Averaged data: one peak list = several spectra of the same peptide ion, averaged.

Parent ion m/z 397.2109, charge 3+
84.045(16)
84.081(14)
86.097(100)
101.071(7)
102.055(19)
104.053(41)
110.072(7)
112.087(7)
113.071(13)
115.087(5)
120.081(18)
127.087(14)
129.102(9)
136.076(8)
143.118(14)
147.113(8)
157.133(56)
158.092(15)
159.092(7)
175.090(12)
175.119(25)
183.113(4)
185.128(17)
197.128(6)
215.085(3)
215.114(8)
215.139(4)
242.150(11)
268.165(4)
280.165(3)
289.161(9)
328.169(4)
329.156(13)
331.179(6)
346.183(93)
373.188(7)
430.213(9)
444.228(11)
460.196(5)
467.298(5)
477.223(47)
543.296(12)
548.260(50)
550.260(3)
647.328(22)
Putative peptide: ALGMAVVAMGGGR (high, 99%)
Monoisotopic mass: 1188.6107 Da | Matched intensity: 72% | Backbone bonds with an ion: 10 of 12 | Protein match: Thymidine phosphorylase (deoA, P07650) | Residues: 358-370 | Species: Escherichia coli | Residues whose order the peaks leave open: A1-L2
Explained peaks:
immonium L/I	86.097
immonium M	104.053
immonium R-NH3	112.087
a2	157.133
y1-NH3	158.092
y1	175.119
b2	185.128
y2-NH3	215.114
b3	242.150
y3	289.161
y4-H2O	328.169
y4-NH3	329.156
y4	346.183
b4	373.188
b5	444.228
y5-NH3	460.196
y5	477.223
b6	543.296
y6	548.260
y7	647.328

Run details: Organism of origin: Escherichia coli. Fragmented using HCD.